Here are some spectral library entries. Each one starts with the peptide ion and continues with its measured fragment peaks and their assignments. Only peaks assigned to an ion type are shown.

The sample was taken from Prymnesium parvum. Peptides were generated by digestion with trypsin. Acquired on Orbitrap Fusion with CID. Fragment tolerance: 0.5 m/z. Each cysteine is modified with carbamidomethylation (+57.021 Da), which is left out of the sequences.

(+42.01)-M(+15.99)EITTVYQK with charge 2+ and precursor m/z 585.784
1) 576.31 / 1.000 <parent-18(2+)>
2) 981.45 / 0.303 <y8>
3) 739.47 / 0.288 <y6>
4) 982.52 / 0.199 <y8 M+1>
5) 432.25 / 0.177 <b3>
6) 638.49 / 0.175 <y5>
7) 438.28 / 0.153 <y3>
8) 533.29 / 0.143 <b4>
9) 733.40 / 0.112 <b6>
10) 190.12 / 0.103 <b1>
11) 1024.42 / 0.089 <b8>
12) 1007.56 / 0.078 <b8-17>
13) 520.48 / 0.077 <y4-17>
14) 404.15 / 0.077 <a3>
15) 715.33 / 0.076 <b6-18>
16) 258.24 / 0.074 <y2-17>
17) 616.23 / 0.067 <b5-18>
18) 319.01 / 0.066 <b2>
ID confidence: confident, 98%

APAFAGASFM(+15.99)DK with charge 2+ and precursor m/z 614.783
1) 771.32 / 1.000 <y7>
2) 605.85 / 0.751 <parent-18(2+)>
3) 842.38 / 0.718 <y8>
4) 458.26 / 0.433 <b5>
5) 579.32 / 0.432 <y11(2+)>
6) 989.49 / 0.380 <y9>
7) 387.21 / 0.278 <b4>
8) 643.31 / 0.262 <y5>
9) 359.20 / 0.255 <a4>
10) 1060.52 / 0.230 <y10>
11) 586.30 / 0.192 <b7>
12) 714.32 / 0.154 <y6>
13) 430.32 / 0.150 <a5>
14) 556.32 / 0.139 <y4>
15) 240.17 / 0.123 <b3>
16) 967.44 / 0.103 <b10>
17) 515.27 / 0.089 <b6>
18) 568.27 / 0.079 <b7-18>
19) 244.14 / 0.068 <y2-18>
ID confidence: confident, 99%

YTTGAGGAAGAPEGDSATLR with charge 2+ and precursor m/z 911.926
1) 945.42 / 1.000 <y9>
2) 1073.58 / 0.588 <y11>
3) 860.36 / 0.460 <b11-18>
4) 1144.55 / 0.448 <y12>
5) 878.42 / 0.342 <b11>
6) 661.24 / 0.162 <b8-18>
7) 1329.78 / 0.161 <y15>
8) 732.36 / 0.148 <b9-18>
9) 679.34 / 0.121 <b8>
10) 807.31 / 0.118 <b10>
11) 1215.56 / 0.117 <y13>
12) 389.27 / 0.103 <y3>
13) 590.24 / 0.087 <b7-18>
14) 750.31 / 0.075 <b9>
15) 719.41 / 0.063 <y7>
16) 537.32 / 0.060 <y11(2+)>
17) 779.87 / 0.058 <y18(2+)>
18) 476.27 / 0.053 <b5-18>
19) 547.27 / 0.051 <y5>
ID confidence: confident, 99%